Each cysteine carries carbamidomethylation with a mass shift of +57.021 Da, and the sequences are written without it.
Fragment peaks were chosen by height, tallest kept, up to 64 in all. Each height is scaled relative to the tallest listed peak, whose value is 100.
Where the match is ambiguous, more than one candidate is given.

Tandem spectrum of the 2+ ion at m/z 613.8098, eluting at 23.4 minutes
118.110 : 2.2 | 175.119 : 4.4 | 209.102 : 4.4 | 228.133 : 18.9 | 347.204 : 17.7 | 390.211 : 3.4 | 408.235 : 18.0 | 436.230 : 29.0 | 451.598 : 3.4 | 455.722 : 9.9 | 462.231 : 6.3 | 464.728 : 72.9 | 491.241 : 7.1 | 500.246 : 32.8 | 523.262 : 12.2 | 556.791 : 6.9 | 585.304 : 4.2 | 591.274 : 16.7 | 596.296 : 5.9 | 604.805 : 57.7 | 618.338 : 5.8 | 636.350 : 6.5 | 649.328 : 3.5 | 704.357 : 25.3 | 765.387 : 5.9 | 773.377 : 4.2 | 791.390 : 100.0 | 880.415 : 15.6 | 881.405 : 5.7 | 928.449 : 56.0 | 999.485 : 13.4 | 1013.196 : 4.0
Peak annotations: 175.119 is y1 +R, 347.204 is y3 +AT, 462.231 is y4 +D, 591.274 is y5 +E, 704.357 is y6 +I, 791.390 is y7 +S, 928.449 is y8 +H, 464.728 is y8^2+, 999.485 is y9 +A, 500.246 is y9^2+, 556.791 is y10^2+ +L, 585.304 is y11^2+ +G, 228.133 is b3 +GGL, 436.230 is b5 +AH, 523.262 is b6 +S, 636.350 is b7 +I, 765.387 is b8 +E, 880.415 is b9 +D, 773.377 is y7-H2O, 455.722 is y8-H2O^2+, 491.241 is y9-H2O^2+, 618.338 is b7-H2O, 408.235 is a5, 604.805 is precursor-H2O^2+, 209.102 is int AH
Possible identities:
1. GGLAHSIEDATR | 0.99
Modified residues: none
Formula: C50H83N17O19
Precursor mass error: -0.1 ppm
Bonds covered: 10 of 11
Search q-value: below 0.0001
Protein match: Carbamoyl phosphate synthase large chain (carB, A0A0D8FSU5)
Protein positions: 148-159
Residues the ladder does not order: A10-T11

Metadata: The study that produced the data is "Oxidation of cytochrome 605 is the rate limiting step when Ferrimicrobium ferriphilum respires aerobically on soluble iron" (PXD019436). The specimen is from Ferrimicrobium acidiphilum DSM 19497. Experimental condition: strain: DSM 19497; material: cells. Cleavage enzyme: trypsin. These are HCD spectra acquired on Orbitrap Fusion.